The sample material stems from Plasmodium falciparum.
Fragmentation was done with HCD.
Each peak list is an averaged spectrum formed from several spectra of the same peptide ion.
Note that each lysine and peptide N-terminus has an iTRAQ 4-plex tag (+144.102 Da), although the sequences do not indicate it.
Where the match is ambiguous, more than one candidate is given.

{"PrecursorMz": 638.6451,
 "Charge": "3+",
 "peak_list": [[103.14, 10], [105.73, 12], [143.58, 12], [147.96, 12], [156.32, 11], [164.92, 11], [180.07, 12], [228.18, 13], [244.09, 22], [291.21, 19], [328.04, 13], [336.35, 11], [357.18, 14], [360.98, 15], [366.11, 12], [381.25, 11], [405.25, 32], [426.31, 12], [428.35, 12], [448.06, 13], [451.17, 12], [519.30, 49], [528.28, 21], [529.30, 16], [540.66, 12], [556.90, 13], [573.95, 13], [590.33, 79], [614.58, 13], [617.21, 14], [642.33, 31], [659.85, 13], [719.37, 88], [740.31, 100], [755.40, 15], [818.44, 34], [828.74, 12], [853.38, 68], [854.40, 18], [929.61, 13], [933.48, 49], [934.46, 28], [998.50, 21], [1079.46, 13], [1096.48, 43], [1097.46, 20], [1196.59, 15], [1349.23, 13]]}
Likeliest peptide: NSS[Phospho]LNIQDVEANNK (confidence 0.60) or NS[Phospho]SLNIQDVEANNK (confidence 0.40)
Matched peaks (first sequence):
y1	291.21
y2	405.25
y3	519.30
y4	590.33
y5	719.37
y6	818.44
y7	933.48
b5	740.31
b6	853.38
b8	1096.48
b4-H3PO4	528.28
b5-H3PO4	642.33
b6-H3PO4	755.40
b8-H3PO4	998.50
int(QD)	244.09
int(IQD)	357.18
b6 M+1	854.40